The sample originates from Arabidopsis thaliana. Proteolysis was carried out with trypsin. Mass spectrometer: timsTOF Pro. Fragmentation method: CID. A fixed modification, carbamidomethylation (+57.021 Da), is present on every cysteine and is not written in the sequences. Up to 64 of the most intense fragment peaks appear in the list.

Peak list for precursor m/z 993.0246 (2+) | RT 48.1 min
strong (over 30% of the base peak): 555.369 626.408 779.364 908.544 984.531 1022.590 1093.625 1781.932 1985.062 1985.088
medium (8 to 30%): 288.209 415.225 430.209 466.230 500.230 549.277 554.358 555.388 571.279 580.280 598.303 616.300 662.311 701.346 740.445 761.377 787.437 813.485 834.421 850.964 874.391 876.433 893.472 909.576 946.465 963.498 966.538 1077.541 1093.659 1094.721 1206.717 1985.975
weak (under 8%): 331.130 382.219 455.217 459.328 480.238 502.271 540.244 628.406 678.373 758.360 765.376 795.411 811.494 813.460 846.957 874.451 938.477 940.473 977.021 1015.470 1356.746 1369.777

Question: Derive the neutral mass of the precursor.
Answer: 1984.035 Da, which is the difference m/z − 1.00728 multiplied by 2.

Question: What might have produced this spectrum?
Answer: SVVESNYLANPANAPGILR (firm)

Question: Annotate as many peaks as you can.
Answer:
  288.209 y_2
  331.130 int(ESN)
  415.225 b_4
  555.369 y_5
  616.300 b_6
  626.408 y_6
  740.445 y_7
  779.364 b_7
  811.494 y_8
  874.451 b_8-H2O
  908.544 y_9
  946.465 b_9-NH3
  963.498 b_9
  984.531 p-NH3^2+
  1022.590 y_10
  1077.541 b_10
  1093.625 y_11
  1206.717 y_12
  1369.777 y_13
  1781.932 y_17-NH3
  1985.062 p